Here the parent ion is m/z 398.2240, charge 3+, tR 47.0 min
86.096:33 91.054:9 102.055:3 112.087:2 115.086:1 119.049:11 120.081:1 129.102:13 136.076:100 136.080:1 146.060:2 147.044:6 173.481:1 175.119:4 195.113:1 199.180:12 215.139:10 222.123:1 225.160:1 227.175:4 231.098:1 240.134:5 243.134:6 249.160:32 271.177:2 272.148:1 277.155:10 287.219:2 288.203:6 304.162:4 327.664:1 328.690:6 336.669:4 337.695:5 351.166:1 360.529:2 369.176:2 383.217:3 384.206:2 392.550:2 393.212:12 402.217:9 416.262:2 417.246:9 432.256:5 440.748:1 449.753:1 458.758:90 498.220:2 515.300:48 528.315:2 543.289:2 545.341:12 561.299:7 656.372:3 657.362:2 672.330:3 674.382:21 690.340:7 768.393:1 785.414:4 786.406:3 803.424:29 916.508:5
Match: YLLEEKERL (0.99)
Calculated monoisotopic mass: 1191.6499 Da; Error: +0.2 ppm; Bond coverage: 7 of 8; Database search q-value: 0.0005; From protein: Afadin- and alpha-actinin-binding protein (SSX2IP, Q9Y2D8); Organism: Homo sapiens; Neutral mass: 1191.650 Da; Order not fixed by the main ion series: R8-L9
Fragment assignments: 288.203 [y2], 417.246 [y3], 545.341 [y4], 674.382 [y5], 337.695 [y5(2+)], 803.424 [y6], 402.217 [y6(2+)], 916.508 [y7], 458.758 [y7(2+)], 515.300 [y8(2+)], 277.155 [b2], 271.177 [y2-NH3], 528.315 [y4-NH3], 656.372 [y5-H2O], 657.362 [y5-NH3], 328.690 [y5-H2O(2+)], 785.414 [y6-H2O], 786.406 [y6-NH3], 393.212 [y6-H2O(2+)], 449.753 [y7-H2O(2+)], 249.160 [a2], 392.550 [p-NH3(3+)], 199.180 [internal-LL-CO], 215.139 [internal-LE-CO], 227.175 [internal-LL], 243.134 [internal-LE], 543.289 [internal-EKER], 86.096 [immonium L/I], 102.055 [immonium E], 112.087 [immonium R-NH3], 136.076 [immonium Y]

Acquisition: The specimen is from Homo sapiens. There was no protease digestion in this experiment. Spectra were recorded on Orbitrap Fusion using HCD fragmentation.